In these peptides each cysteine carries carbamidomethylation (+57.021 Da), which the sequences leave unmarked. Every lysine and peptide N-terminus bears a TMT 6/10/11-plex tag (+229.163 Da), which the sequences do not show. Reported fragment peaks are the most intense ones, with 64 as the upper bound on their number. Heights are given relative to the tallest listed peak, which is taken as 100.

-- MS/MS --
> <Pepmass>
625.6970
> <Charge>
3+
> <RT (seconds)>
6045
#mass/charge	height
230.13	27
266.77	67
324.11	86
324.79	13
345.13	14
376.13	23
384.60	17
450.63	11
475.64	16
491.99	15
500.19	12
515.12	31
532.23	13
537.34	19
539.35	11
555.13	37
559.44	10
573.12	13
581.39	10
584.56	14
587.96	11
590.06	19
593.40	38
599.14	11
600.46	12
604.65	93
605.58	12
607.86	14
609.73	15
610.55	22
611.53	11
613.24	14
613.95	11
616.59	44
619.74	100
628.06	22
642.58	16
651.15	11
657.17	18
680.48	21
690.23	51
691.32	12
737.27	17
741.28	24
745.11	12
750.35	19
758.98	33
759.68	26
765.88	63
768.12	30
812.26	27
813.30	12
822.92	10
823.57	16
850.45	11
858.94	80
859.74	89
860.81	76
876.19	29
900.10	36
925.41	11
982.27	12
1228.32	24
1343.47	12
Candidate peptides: {"DGLILALGMDDRK": "99%"}
Mods: only the fixed ones
Precursor mass error: -0.5 ppm
Explained intensity: 37%
Cleavages seen: 11 of 12
Source protein: Netrin receptor DCC (Dcc, P70211)
Precursor neutral mass: 1874.069 Da
Peak annotations:
mz,ion
266.77,y2++
324.11,y3++
345.13,b1
376.13,y1
475.64,y6++
491.99,y11+++ or b8++
515.12,b3
532.23,y2 or y7++
619.74,prec-H2O+++
628.06,b4
737.27,y11++
741.28,b5
750.35,b12++
765.88,y12++
812.26,b6
813.30,b6 isotope
876.19,y5-NH3
925.41,b7
982.27,b8
1228.32,b10
1343.47,b11

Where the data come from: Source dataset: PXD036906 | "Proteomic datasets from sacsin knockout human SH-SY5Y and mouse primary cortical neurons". Sampled organism(s): Mus musculus. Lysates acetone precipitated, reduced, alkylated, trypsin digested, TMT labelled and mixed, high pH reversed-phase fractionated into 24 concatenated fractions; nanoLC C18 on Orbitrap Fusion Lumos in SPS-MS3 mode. The enzyme used for digestion was trypsin. Fragmentation: CID. MS2 resolution: low (0.5 m/z tolerance).